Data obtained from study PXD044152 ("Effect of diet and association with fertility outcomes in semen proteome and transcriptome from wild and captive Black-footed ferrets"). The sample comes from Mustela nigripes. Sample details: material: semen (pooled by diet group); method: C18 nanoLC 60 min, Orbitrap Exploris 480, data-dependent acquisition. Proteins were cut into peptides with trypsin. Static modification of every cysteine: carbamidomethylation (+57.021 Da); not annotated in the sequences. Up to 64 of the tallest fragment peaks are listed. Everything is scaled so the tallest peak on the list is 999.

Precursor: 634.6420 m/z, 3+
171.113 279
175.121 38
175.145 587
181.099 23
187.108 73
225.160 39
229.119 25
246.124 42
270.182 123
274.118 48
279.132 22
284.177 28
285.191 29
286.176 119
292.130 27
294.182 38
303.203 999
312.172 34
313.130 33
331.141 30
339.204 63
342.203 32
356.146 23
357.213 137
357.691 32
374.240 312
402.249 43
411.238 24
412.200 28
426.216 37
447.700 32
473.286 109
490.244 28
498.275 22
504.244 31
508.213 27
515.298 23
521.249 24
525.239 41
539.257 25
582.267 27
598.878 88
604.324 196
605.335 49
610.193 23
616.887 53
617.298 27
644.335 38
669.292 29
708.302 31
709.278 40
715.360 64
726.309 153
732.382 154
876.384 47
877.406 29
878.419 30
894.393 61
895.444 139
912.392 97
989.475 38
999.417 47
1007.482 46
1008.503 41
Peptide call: EKGHSPEEIYQMALNR
Probability: 0.99
Lower-ranked matches: nothing close
Formula: C81H128N24O27S
Precursor mass error: -3.1 ppm
Bond coverage: 8 of 15
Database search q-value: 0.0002
Observed mass: 1900.904 Da
Order not fixed by the main ion series: E1-S5, P6-E8, L14-N15
Annotation: 175.121: y(1), 402.249: y(3), 473.286: y(4), 604.324: y(5), 732.382: y(6), 895.444: y(7), 539.257: b(5), 894.393: b(8), 447.700: b(8)++, 1007.482: b(9), 504.244: b(9)++, 715.360: y(6)-NH3, 878.419: y(7)-NH3, 521.249: b(5)-H2O, 876.384: b(8)-H2O, 989.475: b(9)-H2O, 331.141: internal QMA, 356.146: internal PEE